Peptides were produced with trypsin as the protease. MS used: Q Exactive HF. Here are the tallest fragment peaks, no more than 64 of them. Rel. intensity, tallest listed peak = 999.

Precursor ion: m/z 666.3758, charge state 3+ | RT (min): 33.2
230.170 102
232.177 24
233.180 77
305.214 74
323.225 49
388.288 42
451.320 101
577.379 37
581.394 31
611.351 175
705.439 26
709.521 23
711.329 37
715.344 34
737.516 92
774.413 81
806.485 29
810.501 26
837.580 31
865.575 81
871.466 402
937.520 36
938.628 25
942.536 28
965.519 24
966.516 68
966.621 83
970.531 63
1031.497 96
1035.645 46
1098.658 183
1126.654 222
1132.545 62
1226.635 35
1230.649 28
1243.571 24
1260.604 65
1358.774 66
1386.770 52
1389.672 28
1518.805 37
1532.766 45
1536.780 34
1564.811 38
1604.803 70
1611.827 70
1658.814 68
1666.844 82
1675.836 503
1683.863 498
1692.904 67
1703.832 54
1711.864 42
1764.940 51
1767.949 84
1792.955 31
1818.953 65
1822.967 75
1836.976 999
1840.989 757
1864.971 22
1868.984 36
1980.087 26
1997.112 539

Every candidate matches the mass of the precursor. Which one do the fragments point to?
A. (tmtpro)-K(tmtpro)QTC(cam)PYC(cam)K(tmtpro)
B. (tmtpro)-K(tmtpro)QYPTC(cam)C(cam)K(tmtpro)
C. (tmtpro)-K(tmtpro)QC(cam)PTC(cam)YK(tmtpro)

(tmtpro)-K(tmtpro)QTC(cam)PYC(cam)K(tmtpro), option A. The matched b and y ions number 12 for A, 7 for B and 6 for C.

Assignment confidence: high, 99%
Peak labels:
- precursor, 1997.11
- y4, 871.47
- b4, 1126.65
- a4, 1098.66
- y2, 611.35
- y1, 451.32
- y5, 1031.50
- b1, 737.52
- b3, 966.62
- b2, 865.58
- y3, 774.41
- whole tag, 305.21
- a6, 1358.77
- y7, 1260.60
- y6, 1132.55
- b6, 1386.77
- a2, 837.58
- a3, 938.63
- y7-NH3, 1243.57
- a1, 709.52